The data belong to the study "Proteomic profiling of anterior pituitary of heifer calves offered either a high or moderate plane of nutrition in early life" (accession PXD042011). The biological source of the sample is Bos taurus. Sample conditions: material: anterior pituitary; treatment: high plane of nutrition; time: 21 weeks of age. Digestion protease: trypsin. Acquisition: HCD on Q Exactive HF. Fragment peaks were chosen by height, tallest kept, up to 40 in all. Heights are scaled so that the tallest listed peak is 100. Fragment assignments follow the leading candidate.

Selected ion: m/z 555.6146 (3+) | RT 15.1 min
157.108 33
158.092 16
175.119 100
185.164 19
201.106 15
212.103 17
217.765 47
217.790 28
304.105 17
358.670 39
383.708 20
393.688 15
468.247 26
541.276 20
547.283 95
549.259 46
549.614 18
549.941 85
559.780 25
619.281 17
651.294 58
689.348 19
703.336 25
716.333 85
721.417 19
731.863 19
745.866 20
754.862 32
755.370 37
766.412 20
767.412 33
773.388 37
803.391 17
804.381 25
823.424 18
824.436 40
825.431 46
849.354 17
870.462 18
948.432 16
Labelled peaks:
175.119 y(1)
547.283 y(5)
689.348 y(14)(2+)
754.862 y(15)(2+)
549.259 b(5)
703.336 b(7)
804.381 b(8)
559.780 b(11)(2+)
745.866 b(15)(2+)
157.108 y(1)-H2O
158.092 y(1)-NH3
773.388 y(7)-NH3
393.688 b(8)-H2O(2+)
549.614 p-H2O(3+)
549.941 p-NH3(3+)
212.103 int. GGP
755.370 y(15)(2+) isotope
Likeliest peptide: RMFGGPGTASRPSSTR (90%)
PTMs: none
Error: +0.4 ppm
Matched intensity: 50%
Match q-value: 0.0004
Protein match: Vimentin (VIM, P48616)
Stretches of unproven order: F3-G5, P6-G7, A9-R11, P12-T15